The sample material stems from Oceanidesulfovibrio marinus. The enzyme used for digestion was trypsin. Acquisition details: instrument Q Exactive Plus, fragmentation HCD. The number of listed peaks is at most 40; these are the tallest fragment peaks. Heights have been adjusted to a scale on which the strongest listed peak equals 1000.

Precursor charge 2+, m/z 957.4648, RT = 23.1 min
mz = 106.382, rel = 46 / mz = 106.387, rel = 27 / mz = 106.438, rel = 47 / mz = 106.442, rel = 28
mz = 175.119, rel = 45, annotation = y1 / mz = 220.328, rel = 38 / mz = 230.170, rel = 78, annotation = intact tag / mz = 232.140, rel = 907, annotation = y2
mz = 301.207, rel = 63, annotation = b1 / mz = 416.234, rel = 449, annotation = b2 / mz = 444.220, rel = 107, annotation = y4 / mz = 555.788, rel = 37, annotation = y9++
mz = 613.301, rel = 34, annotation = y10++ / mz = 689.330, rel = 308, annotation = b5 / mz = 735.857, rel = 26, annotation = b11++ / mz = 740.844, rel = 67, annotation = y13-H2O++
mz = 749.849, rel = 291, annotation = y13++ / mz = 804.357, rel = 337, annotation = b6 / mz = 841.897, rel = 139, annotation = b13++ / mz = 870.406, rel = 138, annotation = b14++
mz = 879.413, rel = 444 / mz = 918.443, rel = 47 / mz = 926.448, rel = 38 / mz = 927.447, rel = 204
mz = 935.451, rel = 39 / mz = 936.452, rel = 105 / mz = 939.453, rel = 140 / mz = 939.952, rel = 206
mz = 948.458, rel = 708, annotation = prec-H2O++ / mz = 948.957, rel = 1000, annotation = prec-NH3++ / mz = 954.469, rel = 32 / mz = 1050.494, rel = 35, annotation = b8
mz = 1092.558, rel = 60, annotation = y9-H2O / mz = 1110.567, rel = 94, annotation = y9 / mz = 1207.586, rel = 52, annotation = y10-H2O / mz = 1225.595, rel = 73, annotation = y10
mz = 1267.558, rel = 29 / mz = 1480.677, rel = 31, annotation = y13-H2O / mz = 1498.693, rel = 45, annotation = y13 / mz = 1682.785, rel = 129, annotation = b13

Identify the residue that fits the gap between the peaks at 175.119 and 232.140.
A residue mass of 57.021, that of glycine (G), matches the observed gap of 57.021.

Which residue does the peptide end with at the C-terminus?
Arginine (R).

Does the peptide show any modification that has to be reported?
Yes. Modification entry: a TMT 6/10/11-plex tag on the N-terminus.

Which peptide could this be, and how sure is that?
[TMT6plex]-ADGTDDFVYTRPDGR
Confidence: confident, 99%
Alternatives: none found

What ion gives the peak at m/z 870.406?
Ion: b14++. m/z: 870.406. Corresponds to the first 14 residues (ADGTDDFVYTRPDG), charge 2+.

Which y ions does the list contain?
y1, y2, y4, y9, y10 and y13.